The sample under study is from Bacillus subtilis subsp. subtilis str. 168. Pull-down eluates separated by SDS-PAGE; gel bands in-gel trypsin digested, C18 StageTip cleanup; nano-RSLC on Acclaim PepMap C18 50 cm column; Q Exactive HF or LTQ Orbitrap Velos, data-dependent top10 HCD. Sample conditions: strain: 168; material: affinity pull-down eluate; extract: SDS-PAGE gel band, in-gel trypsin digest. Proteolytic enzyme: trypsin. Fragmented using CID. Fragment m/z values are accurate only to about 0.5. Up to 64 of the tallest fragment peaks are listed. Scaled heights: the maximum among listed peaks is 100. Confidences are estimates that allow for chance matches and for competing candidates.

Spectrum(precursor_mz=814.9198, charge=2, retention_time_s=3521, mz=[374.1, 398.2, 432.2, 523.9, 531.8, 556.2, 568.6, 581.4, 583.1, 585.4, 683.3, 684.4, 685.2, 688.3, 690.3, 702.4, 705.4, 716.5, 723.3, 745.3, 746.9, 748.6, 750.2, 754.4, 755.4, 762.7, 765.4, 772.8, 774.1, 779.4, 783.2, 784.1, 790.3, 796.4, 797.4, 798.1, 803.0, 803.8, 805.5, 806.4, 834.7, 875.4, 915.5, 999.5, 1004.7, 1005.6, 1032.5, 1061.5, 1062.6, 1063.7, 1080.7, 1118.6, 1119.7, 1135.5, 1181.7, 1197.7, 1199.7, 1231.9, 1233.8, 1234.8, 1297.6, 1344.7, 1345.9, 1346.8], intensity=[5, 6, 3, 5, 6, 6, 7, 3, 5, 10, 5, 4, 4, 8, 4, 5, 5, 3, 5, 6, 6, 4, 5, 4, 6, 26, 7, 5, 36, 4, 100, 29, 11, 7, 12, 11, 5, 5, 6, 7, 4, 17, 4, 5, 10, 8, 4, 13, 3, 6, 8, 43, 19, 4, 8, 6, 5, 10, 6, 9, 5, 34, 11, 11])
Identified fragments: 1118.6 = y12, 1344.7 = y14, 1119.7 = y12 isotope, 875.4 = y9, 1061.5 = y11, 1345.9 = y14 isotope, 1231.9 = y13, 1004.7 = y10, 688.3 = y7-17, 1005.6 = y10 isotope, 398.2 = b3, 1197.7 = b12, 705.4 = y7, 754.4 = b7, 1062.6 = y11 isotope, 432.2 = y4
Peptide matches:
1. HM(+15.99)LIGGEGLSSVVADK (high, 98%)
PTMs: oxidation on M2; Mass error: +0.7 ppm; Cleavages seen: 8 of 15; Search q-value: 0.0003; Protein match: Surfactin synthase subunit 1 (srfAA, P27206); Protein positions: 719-734; Species: Bacillus subtilis; Order not fixed by the main ion series: H1-M2, G8-L9, S10-V12, V13-K16